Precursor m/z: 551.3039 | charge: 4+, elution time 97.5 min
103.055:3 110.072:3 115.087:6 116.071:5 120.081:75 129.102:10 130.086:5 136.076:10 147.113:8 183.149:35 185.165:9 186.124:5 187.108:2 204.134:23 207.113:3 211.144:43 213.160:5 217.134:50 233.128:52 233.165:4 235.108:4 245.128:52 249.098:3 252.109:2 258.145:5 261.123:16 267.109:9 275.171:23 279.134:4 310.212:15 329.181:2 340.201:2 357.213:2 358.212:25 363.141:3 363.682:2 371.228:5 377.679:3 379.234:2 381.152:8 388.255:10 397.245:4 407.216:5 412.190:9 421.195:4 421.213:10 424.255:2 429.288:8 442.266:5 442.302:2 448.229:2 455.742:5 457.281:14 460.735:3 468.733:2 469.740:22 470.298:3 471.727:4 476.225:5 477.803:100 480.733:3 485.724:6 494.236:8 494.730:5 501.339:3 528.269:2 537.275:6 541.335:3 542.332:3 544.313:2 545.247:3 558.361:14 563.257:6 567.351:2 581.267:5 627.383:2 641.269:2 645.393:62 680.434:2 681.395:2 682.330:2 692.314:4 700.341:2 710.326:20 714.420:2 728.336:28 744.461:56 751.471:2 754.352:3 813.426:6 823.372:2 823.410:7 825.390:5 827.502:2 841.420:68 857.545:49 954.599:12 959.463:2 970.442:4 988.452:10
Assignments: 147.11 y1 +K, 204.13 y2 +G, 275.17 y3 +A, 388.26 y4 +L, 501.34 y5 +L, 558.36 y6 +G, 645.39 y7 +S, 744.46 y8 +V, 857.55 y9 +L, 954.60 y10 +P, 477.80 y10^2+, 681.40 y13^2+ +PYF, 267.11 b2 +EH, 381.15 b3 +N, 494.24 b4 +I, 581.27 b5 +S, 728.34 b6 +F, 841.42 b7 +I, 421.21 b7^2+, 469.74 b8^2+ +P, 129.10 y1-18, 130.09 y1-17, 186.12 y2-18, 187.11 y2-17, 258.15 y3-17, 371.23 y4-17, 541.34 y6-17, 627.38 y7-18, 542.33 y11-18^2+, 249.10 b2-18, 363.14 b3-18, 476.23 b4-18, 563.26 b5-18, 710.33 b6-18, 823.41 b7-18, 460.74 b8-18^2+, 700.34 a6, 813.43 a7, 183.15 internal-IP-28, 185.17 internal-LV-28, 207.11 internal-SF-28, 211.14 internal-IP, 213.16 internal-LV, 217.13 internal-FP-28, 233.13 internal-PY-28, 235.11 internal-SF, 245.13 internal-FP, 252.11 internal-HN, 261.12 internal-PY, 310.21 internal-PLV, 357.21 internal-LVSG, 358.21 internal-FIP, 397.25 internal-PLVS, 457.28 internal-FPLV, 567.35 internal-PLVSGL, 110.07 imm H, 120.08 imm F, 136.08 imm Y
ID: EHNISFIPYFPLVSGLLAGK (prob. 99%)
Modifications: none; Calculated monoisotopic mass: 2201.1885 Da; Bonds covered: 17 of 19; From protein: Aldo-keto reductase IolS (iolS, P46336); Position in protein: 195-214

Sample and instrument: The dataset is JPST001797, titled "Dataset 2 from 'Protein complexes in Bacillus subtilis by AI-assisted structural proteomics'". Source organism: Bacillus subtilis subsp. subtilis str. 168. In-cell DSSO crosslinking, lysis, insoluble debris fraction, tryptic digestion, SCX enrichment/fractionation then peptide SEC; LC-MS/MS on Q Exactive HF with Ultimate 3000 UHPLC. Proteolysis was carried out with trypsin. Run on Q Exactive HF.